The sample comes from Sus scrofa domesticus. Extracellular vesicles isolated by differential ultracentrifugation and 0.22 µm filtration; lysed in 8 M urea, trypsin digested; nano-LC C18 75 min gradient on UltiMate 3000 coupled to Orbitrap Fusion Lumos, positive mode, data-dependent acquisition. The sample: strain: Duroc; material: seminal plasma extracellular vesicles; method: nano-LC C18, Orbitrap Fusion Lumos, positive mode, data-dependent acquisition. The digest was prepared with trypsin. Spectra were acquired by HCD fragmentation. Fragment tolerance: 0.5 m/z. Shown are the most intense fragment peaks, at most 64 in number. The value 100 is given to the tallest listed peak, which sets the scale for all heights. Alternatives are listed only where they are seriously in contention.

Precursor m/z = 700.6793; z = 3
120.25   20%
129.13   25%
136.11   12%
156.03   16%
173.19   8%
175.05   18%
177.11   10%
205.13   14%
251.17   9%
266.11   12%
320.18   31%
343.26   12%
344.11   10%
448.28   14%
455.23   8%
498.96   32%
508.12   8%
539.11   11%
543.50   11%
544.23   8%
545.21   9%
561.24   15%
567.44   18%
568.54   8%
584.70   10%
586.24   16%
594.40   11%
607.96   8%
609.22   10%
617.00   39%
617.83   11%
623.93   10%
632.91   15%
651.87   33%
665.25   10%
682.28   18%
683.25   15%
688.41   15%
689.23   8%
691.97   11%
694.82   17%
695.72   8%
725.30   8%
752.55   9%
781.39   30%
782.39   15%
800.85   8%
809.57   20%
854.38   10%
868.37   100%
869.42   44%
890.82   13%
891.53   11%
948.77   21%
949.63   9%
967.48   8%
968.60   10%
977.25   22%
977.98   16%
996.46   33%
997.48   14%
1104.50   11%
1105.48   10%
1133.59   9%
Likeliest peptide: FGDYNKELHKSGYLGSER - 99%
Molecular formula: C93H138N26O30 | Monoisotopic mass: 2099.0072 Da | Error: +4.2 ppm | Share of listed intensity explained: 62% | Cleavages seen: 14 of 17 | Order taken from the database: G12-Y13, G15-E17
Peak identities: 136.11 immonium Y, 175.05 y1, 177.11 a2, 205.13 b2, 320.18 b3, 448.28 y4, 498.96 y9++, 561.24 y5, 567.44 y10++, 607.96 b10-H2O++, 617.00 b10++, 623.93 y11++, 632.91 y16+++, 688.41 y12++, 694.82 p-H2O+++, 725.30 b6, 752.55 y13++, 781.39 y7, 782.39 y7 isotope, 809.57 y14++, 854.38 b7, 868.37 y8, 869.42 y8 isotope, 890.82 y15++, 948.77 y16++, 967.48 b8, 977.25 y17++, 996.46 y9, 997.48 y9 isotope, 1104.50 b9, 1105.48 b9 isotope, 1133.59 y10